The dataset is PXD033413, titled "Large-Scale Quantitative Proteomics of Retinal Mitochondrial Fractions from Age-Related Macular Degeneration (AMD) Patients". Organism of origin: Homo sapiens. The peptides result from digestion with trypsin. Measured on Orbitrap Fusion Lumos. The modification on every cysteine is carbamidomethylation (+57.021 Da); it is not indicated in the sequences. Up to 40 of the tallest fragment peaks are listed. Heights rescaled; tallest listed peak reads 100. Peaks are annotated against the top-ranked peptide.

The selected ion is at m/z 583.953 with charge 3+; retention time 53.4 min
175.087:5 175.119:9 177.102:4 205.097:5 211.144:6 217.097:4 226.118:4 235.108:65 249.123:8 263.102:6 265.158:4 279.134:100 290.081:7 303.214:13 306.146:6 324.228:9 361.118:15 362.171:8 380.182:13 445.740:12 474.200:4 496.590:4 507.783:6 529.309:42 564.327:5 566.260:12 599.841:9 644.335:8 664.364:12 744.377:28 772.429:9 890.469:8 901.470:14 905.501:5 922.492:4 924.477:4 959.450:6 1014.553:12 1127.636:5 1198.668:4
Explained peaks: 175.119: y(1); 303.214: y(2); 529.309: y(4); 265.158: y(4)^2; 644.335: y(5); 772.429: y(6); 901.470: y(7); 1014.553: y(8); 507.783: y(8)^2; 1127.636: y(9); 564.327: y(9)^2; 1198.668: y(10); 599.841: y(10)^2; 664.364: y(11)^2; 744.377: y(12)^2; 496.590: y(12)^3; 263.102: b(2); 235.108: a(2); 290.081: internal-CE; 361.118: internal-CEA; 474.200: internal-CEAL
Top hit: DFCEALLEKDPEKR
P(correct): 0.99
Alternatives: none close
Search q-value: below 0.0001
Source protein: Rhodopsin kinase GRK1 (GRK1, Q15835)
Position in protein: 425-438
Protein's organism: Homo sapiens
Order taken from the database: D1-F2, P11-E12